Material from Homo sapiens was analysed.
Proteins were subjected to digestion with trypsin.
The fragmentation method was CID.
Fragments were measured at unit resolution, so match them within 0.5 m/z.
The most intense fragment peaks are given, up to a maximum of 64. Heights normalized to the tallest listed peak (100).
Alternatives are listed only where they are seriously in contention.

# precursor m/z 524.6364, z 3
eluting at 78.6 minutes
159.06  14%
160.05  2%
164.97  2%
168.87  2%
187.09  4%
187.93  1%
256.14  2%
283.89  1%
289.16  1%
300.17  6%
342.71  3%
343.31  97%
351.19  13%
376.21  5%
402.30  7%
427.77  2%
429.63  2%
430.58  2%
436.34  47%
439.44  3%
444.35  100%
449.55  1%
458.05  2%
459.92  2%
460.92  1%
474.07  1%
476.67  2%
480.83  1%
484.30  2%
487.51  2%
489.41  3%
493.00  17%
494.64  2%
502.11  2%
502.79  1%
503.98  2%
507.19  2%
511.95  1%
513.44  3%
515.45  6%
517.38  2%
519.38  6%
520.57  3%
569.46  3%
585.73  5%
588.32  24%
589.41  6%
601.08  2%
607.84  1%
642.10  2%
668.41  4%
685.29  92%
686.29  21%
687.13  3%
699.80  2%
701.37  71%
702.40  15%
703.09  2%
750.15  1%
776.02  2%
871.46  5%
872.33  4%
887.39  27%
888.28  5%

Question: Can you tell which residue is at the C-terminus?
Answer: R = arginine.

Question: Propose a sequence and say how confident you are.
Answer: (tmt)-TASVLWPWINR
Estimated probability: 99%
Other candidates: none

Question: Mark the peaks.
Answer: 159.06 imm. W; 343.31 y5++; 351.19 b5++; 436.34 y6++; 444.35 b6++; 489.41 b3; 493.00 y7++ or b7++; 588.32 y4 or b4; 685.29 y5; 686.29 y5 isotope; 701.37 b5; 702.40 b5 isotope; 871.46 y6; 872.33 y6 isotope; 887.39 b6; 888.28 b6 isotope